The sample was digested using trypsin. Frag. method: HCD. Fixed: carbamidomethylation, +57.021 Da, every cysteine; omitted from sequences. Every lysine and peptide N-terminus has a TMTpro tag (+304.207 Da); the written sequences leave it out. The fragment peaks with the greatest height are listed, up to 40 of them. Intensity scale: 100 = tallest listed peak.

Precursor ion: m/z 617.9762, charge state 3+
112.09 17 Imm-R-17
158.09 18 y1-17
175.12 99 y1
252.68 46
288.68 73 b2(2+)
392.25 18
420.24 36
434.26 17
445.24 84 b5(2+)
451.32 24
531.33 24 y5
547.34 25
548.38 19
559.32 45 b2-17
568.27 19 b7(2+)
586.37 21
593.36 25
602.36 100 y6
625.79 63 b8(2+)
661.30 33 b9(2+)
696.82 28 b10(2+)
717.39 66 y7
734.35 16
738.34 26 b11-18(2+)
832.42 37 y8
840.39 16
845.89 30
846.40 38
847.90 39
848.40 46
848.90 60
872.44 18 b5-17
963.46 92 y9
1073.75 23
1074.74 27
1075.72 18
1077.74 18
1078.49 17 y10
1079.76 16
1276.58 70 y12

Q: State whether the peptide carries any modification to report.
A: No modification to report.

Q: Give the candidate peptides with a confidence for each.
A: RDPTDMDDAATALR (prob. 0.98)

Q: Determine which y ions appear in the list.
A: y1, y5, y6, y7, y8, y9, y10 and y12.

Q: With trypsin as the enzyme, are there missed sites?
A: Yes, 1; the enzyme did not cut after R1.

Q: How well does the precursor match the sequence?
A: Taking 617.9778 as the calculated m/z, the error equals -2.7 ppm.

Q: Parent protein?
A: Peroxisomal coenzyme A diphosphatase NUDT7 (NUDT7, P0C024), residues 78 to 91.